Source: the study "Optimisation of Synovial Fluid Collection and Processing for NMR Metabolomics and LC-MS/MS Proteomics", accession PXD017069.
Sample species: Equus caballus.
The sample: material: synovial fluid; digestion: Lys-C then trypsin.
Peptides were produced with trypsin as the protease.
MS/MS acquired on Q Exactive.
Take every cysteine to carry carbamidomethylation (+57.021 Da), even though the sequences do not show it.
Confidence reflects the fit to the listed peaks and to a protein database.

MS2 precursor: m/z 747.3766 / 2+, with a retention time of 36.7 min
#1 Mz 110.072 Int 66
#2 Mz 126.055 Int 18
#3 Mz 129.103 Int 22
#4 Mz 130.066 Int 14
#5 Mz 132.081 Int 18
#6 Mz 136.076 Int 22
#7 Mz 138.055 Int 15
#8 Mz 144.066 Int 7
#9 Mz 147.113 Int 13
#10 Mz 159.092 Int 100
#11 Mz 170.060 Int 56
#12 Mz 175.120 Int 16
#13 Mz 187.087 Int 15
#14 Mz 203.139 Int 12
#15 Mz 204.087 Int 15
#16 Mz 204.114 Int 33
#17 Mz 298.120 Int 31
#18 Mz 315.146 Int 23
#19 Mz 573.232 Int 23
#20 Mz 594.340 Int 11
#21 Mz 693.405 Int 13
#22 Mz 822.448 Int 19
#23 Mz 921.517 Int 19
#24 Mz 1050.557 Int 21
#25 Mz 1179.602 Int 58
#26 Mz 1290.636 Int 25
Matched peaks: y(1) = 147.11; y(4) = 594.34; y(5) = 693.41; y(6) = 822.45; y(7) = 921.52; y(8) = 1050.56; y(9) = 1179.60; b(2) = 315.15; b(4) = 573.23; y(1)-H2O = 129.10; y(10)-NH3 = 1290.64; b(2)-NH3 = 298.12; immonium Y = 136.08; immonium W = 159.09
Leading candidate: WQEEVEVYRQK
Confidence in the match: confident, 99%
Alternative assignments: none in contention
Modifications: none | Molecular formula: C67H100N18O21 | Matched intensity: 58% | Cleavages seen: 7 of 10 | Residues whose order the peaks leave open: W1-Q2, Y8-Q10